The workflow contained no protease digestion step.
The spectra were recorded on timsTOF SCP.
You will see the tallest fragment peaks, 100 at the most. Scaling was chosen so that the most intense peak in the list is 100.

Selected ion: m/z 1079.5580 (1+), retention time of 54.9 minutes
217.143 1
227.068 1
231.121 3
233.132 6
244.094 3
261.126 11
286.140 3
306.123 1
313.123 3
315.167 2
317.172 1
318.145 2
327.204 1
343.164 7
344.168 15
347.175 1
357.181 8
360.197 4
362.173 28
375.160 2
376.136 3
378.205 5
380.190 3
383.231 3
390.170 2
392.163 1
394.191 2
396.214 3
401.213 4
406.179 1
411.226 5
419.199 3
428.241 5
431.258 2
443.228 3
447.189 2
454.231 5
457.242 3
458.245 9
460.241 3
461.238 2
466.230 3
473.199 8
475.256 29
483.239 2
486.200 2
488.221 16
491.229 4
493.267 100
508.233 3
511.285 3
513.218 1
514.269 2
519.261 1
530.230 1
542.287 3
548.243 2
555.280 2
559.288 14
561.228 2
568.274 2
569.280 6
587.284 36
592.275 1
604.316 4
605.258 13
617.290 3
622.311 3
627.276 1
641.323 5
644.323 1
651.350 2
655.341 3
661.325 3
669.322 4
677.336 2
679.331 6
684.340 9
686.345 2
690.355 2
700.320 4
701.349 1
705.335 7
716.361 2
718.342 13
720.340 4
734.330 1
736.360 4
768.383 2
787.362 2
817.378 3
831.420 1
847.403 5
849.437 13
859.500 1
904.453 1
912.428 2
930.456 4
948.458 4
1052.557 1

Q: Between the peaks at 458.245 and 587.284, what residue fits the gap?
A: The gap equals 129.039 and corresponds to glutamate (E), which has a residue mass of 129.043.

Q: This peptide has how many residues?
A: The peptide has 10 residues.

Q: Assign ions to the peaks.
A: 233.132 internal PY-CO, 244.094 internal GGE, 261.126 internal PY, 357.181 internal IGGE, 362.173 internal PYT, 378.205 y3-H2O, 390.170 internal EPY, 396.214 y3, 447.189 internal GEPY, 458.245 b5, 475.256 y4-H2O, 493.267 y4, 559.288 a6, 569.280 b6-H2O, 587.284 b6, 622.311 y5, 661.325 y6-H2O, 679.331 y6, 684.340 b7, 718.342 y7-H2O, 736.360 y7, 831.420 y8-H2O, 847.403 b8, 849.437 y8, 948.458 b9

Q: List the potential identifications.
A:
* VMIGGEPYTL [0.99]

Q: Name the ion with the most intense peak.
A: Ion: y4. m/z: 493.267. Corresponds to the last 4 residues (PYTL), charge 1+.